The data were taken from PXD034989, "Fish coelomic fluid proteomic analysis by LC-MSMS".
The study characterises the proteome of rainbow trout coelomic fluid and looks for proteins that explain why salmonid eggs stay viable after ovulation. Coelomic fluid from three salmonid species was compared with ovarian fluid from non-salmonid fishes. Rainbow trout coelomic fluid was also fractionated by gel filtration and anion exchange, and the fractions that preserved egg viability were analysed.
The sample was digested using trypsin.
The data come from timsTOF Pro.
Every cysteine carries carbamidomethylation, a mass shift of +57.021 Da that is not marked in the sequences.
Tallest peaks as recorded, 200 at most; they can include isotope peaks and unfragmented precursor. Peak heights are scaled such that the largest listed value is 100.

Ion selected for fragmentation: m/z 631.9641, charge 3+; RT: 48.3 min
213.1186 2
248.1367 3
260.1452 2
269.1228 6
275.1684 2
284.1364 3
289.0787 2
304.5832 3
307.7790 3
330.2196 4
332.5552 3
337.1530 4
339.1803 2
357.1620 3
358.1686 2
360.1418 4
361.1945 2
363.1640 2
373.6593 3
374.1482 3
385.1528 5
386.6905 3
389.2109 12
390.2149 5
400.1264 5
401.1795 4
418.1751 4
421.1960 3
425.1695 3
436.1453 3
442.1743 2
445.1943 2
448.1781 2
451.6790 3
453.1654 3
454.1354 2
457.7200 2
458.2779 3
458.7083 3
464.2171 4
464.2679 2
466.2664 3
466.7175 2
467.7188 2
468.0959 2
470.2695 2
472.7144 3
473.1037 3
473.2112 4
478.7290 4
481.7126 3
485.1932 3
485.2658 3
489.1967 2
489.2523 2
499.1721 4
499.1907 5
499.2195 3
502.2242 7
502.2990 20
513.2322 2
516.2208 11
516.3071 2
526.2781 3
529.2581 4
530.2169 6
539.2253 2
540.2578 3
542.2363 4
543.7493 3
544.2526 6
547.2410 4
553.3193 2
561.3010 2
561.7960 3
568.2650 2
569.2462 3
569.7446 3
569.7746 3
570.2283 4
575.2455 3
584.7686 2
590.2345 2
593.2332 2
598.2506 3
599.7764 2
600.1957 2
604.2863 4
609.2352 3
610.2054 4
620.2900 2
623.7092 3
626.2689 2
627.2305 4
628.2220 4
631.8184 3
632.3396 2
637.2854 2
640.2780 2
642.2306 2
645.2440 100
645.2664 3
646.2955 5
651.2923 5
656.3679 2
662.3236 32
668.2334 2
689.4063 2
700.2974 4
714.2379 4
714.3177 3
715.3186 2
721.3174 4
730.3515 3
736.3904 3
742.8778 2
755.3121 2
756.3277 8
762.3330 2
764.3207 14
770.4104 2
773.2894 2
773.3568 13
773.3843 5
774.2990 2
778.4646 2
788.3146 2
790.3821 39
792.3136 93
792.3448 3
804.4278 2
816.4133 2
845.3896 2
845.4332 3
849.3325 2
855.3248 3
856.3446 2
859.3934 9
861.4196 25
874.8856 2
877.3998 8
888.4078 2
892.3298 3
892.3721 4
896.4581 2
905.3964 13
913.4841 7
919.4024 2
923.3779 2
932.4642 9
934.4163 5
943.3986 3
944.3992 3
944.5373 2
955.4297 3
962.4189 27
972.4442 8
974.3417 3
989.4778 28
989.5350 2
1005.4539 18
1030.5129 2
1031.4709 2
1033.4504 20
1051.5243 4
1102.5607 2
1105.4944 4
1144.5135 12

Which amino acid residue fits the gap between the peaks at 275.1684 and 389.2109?
The residue matching the gap of 114.0425 is asparagine (N), residue mass 114.0429.

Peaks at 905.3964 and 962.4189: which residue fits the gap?
Taking the difference yields 57.0225, in agreement with glycine (G), residue mass 57.0215.

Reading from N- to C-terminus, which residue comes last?
Lysine (K)

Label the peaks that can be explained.
- b2-NH3, 269.1228
- y2, 275.1684
- y3, 389.2109
- y3 isotope, 390.2149
- b3, 401.1795
- b8-H2O++, 472.7144
- b8++, 481.7126
- y4-NH3, 485.2658
- a4, 502.2242
- y4, 502.2990
- int QCLN, 516.2208
- b4, 530.2169
- b10-H2O++, 543.7493
- b5-H2O, 627.2305
- b5-NH3, 628.2220
- b5, 645.2440
- y5, 662.3236
- a6, 764.3207
- y6-NH3, 773.3568
- y6, 790.3821
- b6, 792.3136
- y7, 861.4196
- a7, 877.3998
- b7, 905.3964
- y8, 932.4642
- a8, 934.4163
- b8-H2O, 944.3992
- b8, 962.4189
- y9-NH3, 972.4442
- y9, 989.4778
- a9, 1005.4539
- b9, 1033.4504
- y10, 1102.5607

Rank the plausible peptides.
- ERDEDFLGAAQCLNQK (99%)

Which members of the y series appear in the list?
y2, y3, y4, y5, y6, y7, y8, y9 and y10.

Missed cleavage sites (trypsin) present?
Count: 1. Location: after R2.

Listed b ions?
b3, b4, b5, b6, b7, b8 and b9.